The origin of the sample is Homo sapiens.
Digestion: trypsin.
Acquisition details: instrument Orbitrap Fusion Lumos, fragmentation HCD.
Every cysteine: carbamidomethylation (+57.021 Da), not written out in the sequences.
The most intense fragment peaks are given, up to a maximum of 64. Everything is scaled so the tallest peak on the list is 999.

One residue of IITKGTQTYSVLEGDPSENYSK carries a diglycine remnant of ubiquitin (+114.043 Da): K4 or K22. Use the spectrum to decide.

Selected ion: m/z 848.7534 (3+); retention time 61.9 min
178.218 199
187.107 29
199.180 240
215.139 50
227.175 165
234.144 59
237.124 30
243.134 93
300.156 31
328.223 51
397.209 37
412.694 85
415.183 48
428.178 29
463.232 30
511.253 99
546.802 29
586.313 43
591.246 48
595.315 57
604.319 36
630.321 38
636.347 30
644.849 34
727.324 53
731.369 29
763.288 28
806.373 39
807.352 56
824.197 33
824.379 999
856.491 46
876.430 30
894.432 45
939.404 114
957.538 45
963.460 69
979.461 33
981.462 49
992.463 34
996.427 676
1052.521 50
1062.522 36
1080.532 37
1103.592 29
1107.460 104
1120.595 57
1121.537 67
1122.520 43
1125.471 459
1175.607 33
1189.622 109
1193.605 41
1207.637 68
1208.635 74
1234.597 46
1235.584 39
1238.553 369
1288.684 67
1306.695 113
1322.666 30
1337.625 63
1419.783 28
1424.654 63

Putting the modification on K4 matches y7 at 824.379, y9 at 996.427 and y10 at 1125.471; putting it on K22 does not. site: K4 | peptide: IITK[GG]GTQTYSVLEGDPSENYSK.

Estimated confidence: secure
Labelled peaks: [(187.107, "internal SV"), (199.180, "a2"), (215.139, "internal IT"), (227.175, "b2"), (234.144, "y2"), (243.134, "internal LE"), (300.156, "internal LEG"), (328.223, "b3"), (397.209, "y3"), (412.694, "y7++"), (415.183, "internal LEGD"), (428.178, "internal PSEN"), (511.253, "y4"), (595.315, "b10-H2O++"), (604.319, "b10++"), (644.849, "b11-H2O++"), (727.324, "y6"), (806.373, "y7-H2O"), (807.352, "y7-NH3"), (824.379, "y7"), (856.491, "b7"), (939.404, "y8"), (957.538, "b8"), (996.427, "y9"), (1107.460, "y10-H2O"), (1120.595, "b9"), (1125.471, "y10"), (1189.622, "b10-H2O"), (1207.637, "b10"), (1208.635, "b10 isotope"), (1238.553, "y11"), (1288.684, "b11-H2O"), (1306.695, "b11"), (1337.625, "y12"), (1419.783, "b12"), (1424.654, "y13")]